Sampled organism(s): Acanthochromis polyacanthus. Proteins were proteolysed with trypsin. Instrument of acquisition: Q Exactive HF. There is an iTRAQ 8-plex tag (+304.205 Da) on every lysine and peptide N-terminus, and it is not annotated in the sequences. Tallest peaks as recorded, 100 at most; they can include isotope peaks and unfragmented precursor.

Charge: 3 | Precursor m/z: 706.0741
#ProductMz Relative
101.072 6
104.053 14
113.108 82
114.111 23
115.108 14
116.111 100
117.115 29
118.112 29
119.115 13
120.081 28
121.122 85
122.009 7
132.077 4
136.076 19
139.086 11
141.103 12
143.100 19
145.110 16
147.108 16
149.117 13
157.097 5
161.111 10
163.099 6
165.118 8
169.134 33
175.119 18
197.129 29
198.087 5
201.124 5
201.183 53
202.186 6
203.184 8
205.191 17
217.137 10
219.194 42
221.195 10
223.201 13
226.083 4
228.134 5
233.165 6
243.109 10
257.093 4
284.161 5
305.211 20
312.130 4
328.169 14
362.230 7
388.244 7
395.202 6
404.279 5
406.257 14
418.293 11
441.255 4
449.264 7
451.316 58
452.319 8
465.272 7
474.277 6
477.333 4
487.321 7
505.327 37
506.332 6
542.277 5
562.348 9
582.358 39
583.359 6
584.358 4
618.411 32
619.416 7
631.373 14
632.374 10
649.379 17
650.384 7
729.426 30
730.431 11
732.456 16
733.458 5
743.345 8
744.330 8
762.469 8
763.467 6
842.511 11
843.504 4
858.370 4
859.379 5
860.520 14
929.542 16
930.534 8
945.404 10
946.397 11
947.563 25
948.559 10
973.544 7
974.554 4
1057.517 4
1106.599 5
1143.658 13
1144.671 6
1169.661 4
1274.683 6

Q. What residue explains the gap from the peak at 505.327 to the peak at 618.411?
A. A difference of 113.084 is observed; it matches leucine or isoleucine (L/I), residue mass 113.084.

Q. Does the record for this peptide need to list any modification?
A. Modifications to report: none.

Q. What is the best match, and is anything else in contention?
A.
#1 TVINQSPVMLFMK (prob. 0.99)

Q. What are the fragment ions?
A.
| m/z | ion |
|---|---|
| 101.072 | imm Q |
| 104.053 | imm M |
| 113.108 | tag reporter |
| 114.111 | tag reporter |
| 115.108 | tag reporter |
| 116.111 | tag reporter |
| 117.115 | tag reporter |
| 118.112 | tag reporter |
| 119.115 | tag reporter |
| 121.122 | tag reporter |
| 284.161 | int. SPV |
| 305.211 | tag ion |
| 328.169 | int. PVM |
| 406.257 | b1 |
| 441.255 | int. PVML |
| 451.316 | y1 |
| 452.319 | y1 isotope |
| 477.333 | a2 |
| 487.321 | b2-H2O |
| 505.327 | b2 |
| 506.332 | b2 isotope |
| 582.358 | y2 |
| 583.359 | y2 isotope |
| 584.358 | y2 2nd isotope |
| 618.411 | b3 |
| 619.416 | b3 isotope |
| 729.426 | y3 |
| 730.431 | y3 isotope |
| 732.456 | b4 |
| 733.458 | b4 isotope |
| 842.511 | y4 |
| 843.504 | b5-NH3 |
| 860.520 | b5 |
| 929.542 | b6-H2O |
| 930.534 | b6-NH3 |
| 947.563 | b6 |
| 948.559 | b6 isotope |
| 973.544 | y5 |
| 974.554 | y5 isotope |
| 1143.658 | b8 |
| 1144.671 | b8 isotope |
| 1169.661 | y7 |
| 1274.683 | b9 |

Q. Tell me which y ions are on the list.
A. y1, y2, y3, y4, y5 and y7.

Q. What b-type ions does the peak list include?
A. b1, b2, b3, b4, b5, b6, b8 and b9.